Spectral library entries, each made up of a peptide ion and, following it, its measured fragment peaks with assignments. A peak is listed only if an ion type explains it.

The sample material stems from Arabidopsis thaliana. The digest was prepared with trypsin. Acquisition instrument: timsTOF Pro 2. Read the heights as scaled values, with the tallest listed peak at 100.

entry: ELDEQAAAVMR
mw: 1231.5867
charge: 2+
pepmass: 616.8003
ms2:
  - [306.165, 41, "y2"]
  - [340.152, 23, "b3-H2O"]
  - [358.162, 11, "b3"]
  - [405.235, 15, "y3"]
  - [469.195, 33, "b4-H2O"]
  - [476.264, 24, "y4"]
  - [547.303, 72, "y5"]
  - [597.255, 23, "b5-H2O"]
  - [608.296, 8, "parent-NH3 2+"]
  - [668.282, 20, "b6-H2O"]
  - [729.362, 14, "y7-NH3"]
  - [739.323, 9, "b7-H2O"]
  - [746.396, 100, "y7"]
  - [810.358, 10, "b8-H2O"]
  - [828.366, 15, "b8"]
  - [857.430, 17, "y8-H2O"]
  - [875.439, 28, "y8"]
  - [990.462, 51, "y9"]
  - [1232.595, 68, "parent"]
Reliability: near certain, 99%

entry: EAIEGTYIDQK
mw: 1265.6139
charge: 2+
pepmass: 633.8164
ms2:
  - [258.146, 10, "y2-NH3"]
  - [314.167, 11, "b3"]
  - [390.205, 20, "y3"]
  - [477.235, 15, "y8 2+"]
  - [503.282, 45, "y4"]
  - [624.815, 10, "parent-H2O 2+"]
  - [666.343, 31, "y5"]
  - [824.413, 88, "y7"]
  - [935.446, 17, "y8-H2O"]
  - [953.456, 100, "y8"]
  - [992.446, 11, "b9"]
  - [1066.541, 18, "y9"]
Reliability: near certain, 99%

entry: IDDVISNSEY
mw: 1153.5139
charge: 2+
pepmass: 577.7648
ms2:
  - [293.112, 16, "y2-H2O"]
  - [330.130, 15, "int(DDV)"]
  - [344.139, 22, "b3"]
  - [398.157, 37, "y3"]
  - [402.195, 20, "int(ISNS)"]
  - [443.215, 100, "b4"]
  - [494.186, 16, "y4-H2O"]
  - [512.198, 20, "y4"]
  - [581.226, 14, "y5-H2O"]
  - [582.213, 13, "y5-NH3"]
  - [599.227, 82, "y5"]
  - [625.314, 39, "b6-H2O"]
  - [712.311, 27, "y6"]
  - [757.368, 13, "b7"]
  - [826.408, 19, "b8-H2O"]
  - [973.439, 13, "b9"]
Reliability: near certain, 99%

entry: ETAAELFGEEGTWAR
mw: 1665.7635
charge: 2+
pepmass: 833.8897
ms2:
  - [373.167, 7, "b4"]
  - [484.205, 20, "b5-H2O"]
  - [502.216, 34, "b5"]
  - [533.283, 9, "y4"]
  - [574.280, 8, "y10-H2O 2+"]
  - [590.300, 30, "y5"]
  - [597.285, 14, "b6-H2O"]
  - [615.292, 22, "b6"]
  - [674.321, 6, "y12-H2O 2+"]
  - [734.368, 12, "a7"]
  - [744.355, 18, "b7-H2O"]
  - [762.368, 19, "b7"]
  - [819.390, 25, "b8"]
  - [825.387, 25, "parent-NH3 2+"]
  - [905.411, 100, "y8"]
  - [1052.485, 53, "y9"]
  - [1053.481, 62, "y9 M+1"]
  - [1165.562, 27, "y10"]
  - [1277.586, 7, "y11-NH3"]
  - [1294.595, 8, "y11"]
Reliability: near certain, 99%

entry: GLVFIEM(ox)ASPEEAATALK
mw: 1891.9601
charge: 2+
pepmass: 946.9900
ms2:
  - [270.186, 34, "b3"]
  - [417.253, 34, "b4"]
  - [432.285, 17, "y4"]
  - [503.323, 41, "y5"]
  - [530.336, 24, "b5"]
  - [574.357, 74, "y6"]
  - [659.371, 25, "b6"]
  - [738.862, 17, "y14 2+"]
  - [788.397, 17, "b7-H2O"]
  - [852.937, 16, "y16-H2O 2+"]
  - [909.965, 16, "y17-NH3 2+"]
  - [914.990, 34, "parent-CH4SO 2+"]
  - [929.495, 75, "y9"]
  - [1016.524, 100, "y10"]
  - [1087.555, 16, "y11"]
  - [1234.592, 34, "y12"]
  - [1363.652, 46, "y13"]
  - [1623.795, 88, "y15"]
Reliability: near certain, 99%